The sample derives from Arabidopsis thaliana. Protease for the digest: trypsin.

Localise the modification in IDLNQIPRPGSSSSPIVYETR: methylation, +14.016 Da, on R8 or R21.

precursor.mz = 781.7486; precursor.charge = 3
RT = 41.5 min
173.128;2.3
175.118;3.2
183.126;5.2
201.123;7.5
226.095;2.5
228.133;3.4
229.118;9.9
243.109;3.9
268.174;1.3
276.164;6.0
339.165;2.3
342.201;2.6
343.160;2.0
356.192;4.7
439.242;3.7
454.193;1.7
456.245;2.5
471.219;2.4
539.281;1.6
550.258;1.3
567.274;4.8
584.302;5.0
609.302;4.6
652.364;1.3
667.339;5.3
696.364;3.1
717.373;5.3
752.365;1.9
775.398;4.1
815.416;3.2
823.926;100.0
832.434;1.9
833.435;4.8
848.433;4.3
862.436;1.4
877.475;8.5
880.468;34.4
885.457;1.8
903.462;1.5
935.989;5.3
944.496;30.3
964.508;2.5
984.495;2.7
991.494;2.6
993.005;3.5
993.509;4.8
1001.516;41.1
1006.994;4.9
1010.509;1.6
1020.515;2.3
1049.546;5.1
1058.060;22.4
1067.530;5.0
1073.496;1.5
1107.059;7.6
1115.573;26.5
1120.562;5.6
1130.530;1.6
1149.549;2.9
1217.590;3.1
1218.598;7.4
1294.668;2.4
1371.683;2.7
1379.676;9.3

The site is R8, that is, IDLNQIPR(me)PGSSSSPIVYETR. A fit to y2 at 276.164, y7 at 877.475 and y13 at 1379.676 is obtained with R8 and not with R21.

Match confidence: good
Identified fragments: 175.118 (y1), 276.164 (y2), 667.339 (y5), 877.475 (y7), 439.242 (y7²⁺), 964.508 (y8), 1379.676 (y13), 775.398 (y14²⁺), 823.926 (y15²⁺), 880.468 (y16²⁺), 944.496 (y17²⁺), 1001.516 (y18²⁺), 1058.060 (y19²⁺), 1115.573 (y20²⁺), 229.118 (b2), 342.201 (b3), 456.245 (b4), 584.302 (b5), 550.258 (y4-H2O), 1120.562 (y10-H2O), 815.416 (y15-NH3²⁺), 935.989 (y17-NH3²⁺), 993.005 (y18-NH3²⁺), 1049.546 (y19-NH3²⁺), 1107.059 (y20-NH3²⁺), 567.274 (b5-NH3), 201.123 (a2), 228.133 (LN internal), 243.109 (NQ internal), 268.174 (PR(me) internal), 343.160 (DLN internal), 356.192 (LNQ internal), 471.219 (DLNQ internal), 993.509 (y18-NH3²⁺ M+1)